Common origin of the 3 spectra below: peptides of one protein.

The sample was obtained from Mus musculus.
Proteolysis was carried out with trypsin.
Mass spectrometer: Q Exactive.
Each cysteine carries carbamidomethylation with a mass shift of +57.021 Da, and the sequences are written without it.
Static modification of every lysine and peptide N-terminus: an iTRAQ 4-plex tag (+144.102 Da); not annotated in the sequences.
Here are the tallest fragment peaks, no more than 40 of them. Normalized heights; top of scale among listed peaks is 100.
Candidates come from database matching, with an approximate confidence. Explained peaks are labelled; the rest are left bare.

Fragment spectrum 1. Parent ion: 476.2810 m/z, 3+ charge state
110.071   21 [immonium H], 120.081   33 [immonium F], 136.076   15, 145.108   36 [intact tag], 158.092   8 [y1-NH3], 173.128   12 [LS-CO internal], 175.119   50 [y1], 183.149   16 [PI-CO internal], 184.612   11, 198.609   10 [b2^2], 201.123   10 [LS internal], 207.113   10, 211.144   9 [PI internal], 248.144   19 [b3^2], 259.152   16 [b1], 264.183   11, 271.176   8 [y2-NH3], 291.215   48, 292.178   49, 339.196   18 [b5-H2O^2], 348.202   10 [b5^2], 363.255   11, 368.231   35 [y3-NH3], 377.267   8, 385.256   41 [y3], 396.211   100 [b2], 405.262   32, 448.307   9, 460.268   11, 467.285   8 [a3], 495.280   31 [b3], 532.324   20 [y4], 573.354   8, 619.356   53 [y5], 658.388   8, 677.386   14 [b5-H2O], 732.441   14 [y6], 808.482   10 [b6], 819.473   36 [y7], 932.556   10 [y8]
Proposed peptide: NHVLSLSFPIR, probability 99%

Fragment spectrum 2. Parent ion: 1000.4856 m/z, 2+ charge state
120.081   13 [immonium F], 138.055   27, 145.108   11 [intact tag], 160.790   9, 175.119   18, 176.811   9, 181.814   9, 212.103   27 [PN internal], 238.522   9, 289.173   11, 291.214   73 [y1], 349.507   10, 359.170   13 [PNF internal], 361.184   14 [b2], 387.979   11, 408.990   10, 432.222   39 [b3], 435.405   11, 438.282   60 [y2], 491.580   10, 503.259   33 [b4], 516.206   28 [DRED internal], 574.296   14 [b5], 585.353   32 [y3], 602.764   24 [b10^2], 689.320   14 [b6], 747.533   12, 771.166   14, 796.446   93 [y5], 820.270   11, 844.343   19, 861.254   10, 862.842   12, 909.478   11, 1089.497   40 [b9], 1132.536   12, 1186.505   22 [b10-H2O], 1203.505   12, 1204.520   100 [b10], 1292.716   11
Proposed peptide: SEAAADREDDPNFFK, probability 99%

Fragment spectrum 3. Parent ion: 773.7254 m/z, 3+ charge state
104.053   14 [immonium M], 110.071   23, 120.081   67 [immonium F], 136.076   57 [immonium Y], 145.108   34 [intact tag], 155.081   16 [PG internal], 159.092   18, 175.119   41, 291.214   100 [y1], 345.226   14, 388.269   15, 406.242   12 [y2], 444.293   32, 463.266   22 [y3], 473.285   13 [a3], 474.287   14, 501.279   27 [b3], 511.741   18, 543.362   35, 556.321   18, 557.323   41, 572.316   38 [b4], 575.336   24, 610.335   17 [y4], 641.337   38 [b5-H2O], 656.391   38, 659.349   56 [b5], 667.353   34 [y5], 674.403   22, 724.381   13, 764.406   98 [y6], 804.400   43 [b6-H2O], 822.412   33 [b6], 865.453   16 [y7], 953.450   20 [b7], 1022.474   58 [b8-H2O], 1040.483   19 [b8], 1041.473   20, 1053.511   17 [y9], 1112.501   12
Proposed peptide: INEASYMSILGMTPGFGDK, probability 99%

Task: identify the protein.
Glutamate dehydrogenase 1, mitochondrial (Glud1, P26443).

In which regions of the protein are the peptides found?
SEAAADREDDPNFFK (54-68), NHVLSLSFPIR (113-123), INEASYMSILGMTPGFGDK (284-302).

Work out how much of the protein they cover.
They cover 8% of the protein, 45 of its 558 residues.